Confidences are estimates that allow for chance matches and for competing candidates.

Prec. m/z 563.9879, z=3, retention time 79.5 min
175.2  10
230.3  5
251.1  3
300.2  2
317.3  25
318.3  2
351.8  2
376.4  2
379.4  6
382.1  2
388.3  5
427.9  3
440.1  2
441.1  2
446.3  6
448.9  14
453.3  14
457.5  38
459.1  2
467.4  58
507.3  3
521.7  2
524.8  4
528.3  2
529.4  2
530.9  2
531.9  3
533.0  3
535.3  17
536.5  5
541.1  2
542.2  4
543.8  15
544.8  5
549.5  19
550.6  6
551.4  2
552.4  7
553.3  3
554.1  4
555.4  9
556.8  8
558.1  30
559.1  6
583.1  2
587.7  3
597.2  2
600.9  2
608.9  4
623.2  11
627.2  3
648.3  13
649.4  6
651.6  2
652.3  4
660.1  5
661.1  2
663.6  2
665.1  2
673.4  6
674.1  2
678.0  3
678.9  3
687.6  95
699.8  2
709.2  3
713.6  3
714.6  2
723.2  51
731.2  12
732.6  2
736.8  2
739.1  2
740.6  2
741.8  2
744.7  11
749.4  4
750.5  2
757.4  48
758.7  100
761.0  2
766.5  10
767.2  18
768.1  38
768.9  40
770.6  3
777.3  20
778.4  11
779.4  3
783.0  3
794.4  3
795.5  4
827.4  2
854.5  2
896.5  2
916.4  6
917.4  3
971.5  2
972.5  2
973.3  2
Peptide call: (tmt)-SAFLERPTLEAAR, probability 99%
Chemical formula: C72[13C]4H125N20[15N]O22
Calculated mass: 1688.9413 Da
Precursor error: +0.4 ppm
Explained intensity: 58%
Bond coverage: 8 of 12
Source protein: Narbonolide/10-deoxymethynolide synthase PikA1 (PAPYR_8948, A0ABQ8U9J5)
Protein positions: 7792-7804
Measured neutral mass: 1688.942 Da
Specificity: one end was not made by the enzyme
Order not fixed by the main ion series: S1-A2, P7-L9, E10-A11
Marked peaks: y1 = 175.2, y3 or b1 = 317.3, y7^2 = 379.4, b2 = 388.3, y4 = 446.3, y8^2 = 457.5, b6^2 = 467.4, b3 = 535.3, b3 M+1 = 536.5, precursor-18^3 = 558.1, b9^2 = 623.2, b4 = 648.3, b4 M+1 = 649.4, y12^2 or b10^2 = 687.6, b11^2 = 723.2, y7 = 757.4, b12^2 = 758.7, b5 = 777.3, b5 M+1 = 778.4

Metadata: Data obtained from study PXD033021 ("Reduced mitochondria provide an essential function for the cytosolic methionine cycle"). This one is from Paratrimastix pyriformis. Recorded for this sample: material: cells; tmt channels: differential centrifugation subcellular fractions (LOPIT). For digestion, trypsin was used. The instrument in this experiment was Orbitrap Fusion; ions were fragmented by CID. Low-resolution MS/MS; allow 0.5 m/z on fragment masses.